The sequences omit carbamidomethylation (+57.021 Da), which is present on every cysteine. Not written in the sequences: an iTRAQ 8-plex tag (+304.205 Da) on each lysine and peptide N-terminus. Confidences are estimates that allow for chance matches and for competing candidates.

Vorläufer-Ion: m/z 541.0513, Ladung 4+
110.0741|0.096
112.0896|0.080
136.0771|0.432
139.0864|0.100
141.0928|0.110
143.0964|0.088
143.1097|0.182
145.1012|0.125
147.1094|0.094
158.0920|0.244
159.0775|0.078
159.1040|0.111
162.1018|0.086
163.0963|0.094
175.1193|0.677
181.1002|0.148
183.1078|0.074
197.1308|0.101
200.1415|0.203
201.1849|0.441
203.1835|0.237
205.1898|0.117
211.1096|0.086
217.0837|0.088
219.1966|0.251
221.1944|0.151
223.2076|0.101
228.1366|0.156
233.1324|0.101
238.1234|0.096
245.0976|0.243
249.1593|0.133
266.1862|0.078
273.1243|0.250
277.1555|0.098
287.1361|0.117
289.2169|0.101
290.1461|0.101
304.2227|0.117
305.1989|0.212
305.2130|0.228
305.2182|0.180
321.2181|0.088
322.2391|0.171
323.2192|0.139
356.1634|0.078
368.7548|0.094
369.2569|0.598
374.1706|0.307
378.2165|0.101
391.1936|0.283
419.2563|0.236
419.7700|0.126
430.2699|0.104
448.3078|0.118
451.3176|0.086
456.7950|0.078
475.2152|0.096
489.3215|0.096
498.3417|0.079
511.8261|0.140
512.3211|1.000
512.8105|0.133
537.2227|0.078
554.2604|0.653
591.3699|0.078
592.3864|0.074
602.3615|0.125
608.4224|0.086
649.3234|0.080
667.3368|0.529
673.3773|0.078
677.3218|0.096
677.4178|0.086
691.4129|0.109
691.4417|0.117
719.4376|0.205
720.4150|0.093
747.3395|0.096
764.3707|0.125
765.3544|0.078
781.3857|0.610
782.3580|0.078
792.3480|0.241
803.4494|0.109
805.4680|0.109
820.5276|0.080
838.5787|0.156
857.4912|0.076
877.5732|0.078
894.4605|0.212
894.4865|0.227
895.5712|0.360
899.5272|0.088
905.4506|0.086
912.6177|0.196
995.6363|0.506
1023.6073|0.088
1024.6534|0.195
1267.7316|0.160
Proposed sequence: KTGQPM(ox)INLYTDR (0.99)
PTMs: oxidation on M6; Molecular formula: C80[13C]14H157N25[15N]2O28S; Monoisotopic mass: 2160.1822 Da; Precursor mass error: -2.8 ppm; Intensity explained: 41%; Bond coverage: 10 of 12; Protein: FUS RNA binding protein (FUS, A0ABI7YYH2); Precursor neutral mass: 2160.176 Da; Stretches of unproven order: T2-G3, P5-M6
Identified fragments:
ion	m/z
imm(Y)	136.0771
y1-17	158.0920
y1	175.1193
y2-17	273.1243
internal TGQ	287.1361
y2	290.1461
tag ion	305.2130
b1^2	369.2569
y3-17	374.1706
y3	391.1936
b4^2	512.3211
y4-17	537.2227
y4	554.2604
y5-18	649.3234
y5	667.3368
y6-17	764.3707
y6	781.3857
b3-18	877.5732
y7	894.4605
b3	895.5712
b6	1267.7316

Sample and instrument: Species sampled: Felis catus. Conditions of this sample: time: 7 days post-infection. The digestion used trypsin. The peptides were measured on TripleTOF 5600.